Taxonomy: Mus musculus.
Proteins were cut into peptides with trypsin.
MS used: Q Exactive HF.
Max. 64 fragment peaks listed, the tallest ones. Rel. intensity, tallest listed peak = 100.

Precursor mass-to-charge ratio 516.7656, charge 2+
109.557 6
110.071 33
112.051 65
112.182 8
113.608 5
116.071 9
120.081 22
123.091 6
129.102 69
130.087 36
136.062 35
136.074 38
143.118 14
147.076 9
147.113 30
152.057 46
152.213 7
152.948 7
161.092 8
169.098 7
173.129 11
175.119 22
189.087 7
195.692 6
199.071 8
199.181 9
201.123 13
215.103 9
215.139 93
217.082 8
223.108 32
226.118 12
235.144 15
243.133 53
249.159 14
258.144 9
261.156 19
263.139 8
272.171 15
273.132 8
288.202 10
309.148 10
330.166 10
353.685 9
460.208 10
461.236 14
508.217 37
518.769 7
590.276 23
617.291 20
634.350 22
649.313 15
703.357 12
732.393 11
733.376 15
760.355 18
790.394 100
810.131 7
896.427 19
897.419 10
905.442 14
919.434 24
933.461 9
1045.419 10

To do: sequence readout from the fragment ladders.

Converting the precursor at m/z 516.7656 (2+) to neutral mass gives 1031.517 Da.

y ladder, read from the C-terminal end, beginning with water plus a proton (19.018):
y1 147.113: +128.095 = K
y2 261.156: +114.043 = N
y4 461.236: +200.080 = a gap that may be A + E, or C + P (this step gives no order)
y5 590.276: +129.040 = E
y6 703.357: +113.081 = L/I
y7 790.394: +87.037 = S
y8 919.434: +129.040 = E
What remains between the final y ion and the whole peptide (MH+)? 113.09 = L/I

b series read N-terminus first; origin at a proton (1.007):
b2 243.133: +242.126 = a gap that may be E + L/I, or K + N (this step gives no order)
b3 330.166: +87.033 = S

Partial sequence: LESLE<gap 200.080>NK. L is written for L/I.

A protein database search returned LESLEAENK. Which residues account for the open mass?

200.080 = AE (calculated 200.080)
Its calculated mass is 1031.514 Da, and the precursor gives 1031.517.

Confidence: 99%
Peak assignments: 790.394 y7 | 215.139 a2 | 129.102 y1-H2O | 243.133 b2 | 130.087 y1-NH3 | 147.113 y1 | 919.434 y8 | 590.276 y5 | 261.156 y2 | 461.236 y4 | 703.357 y6 | 330.166 b3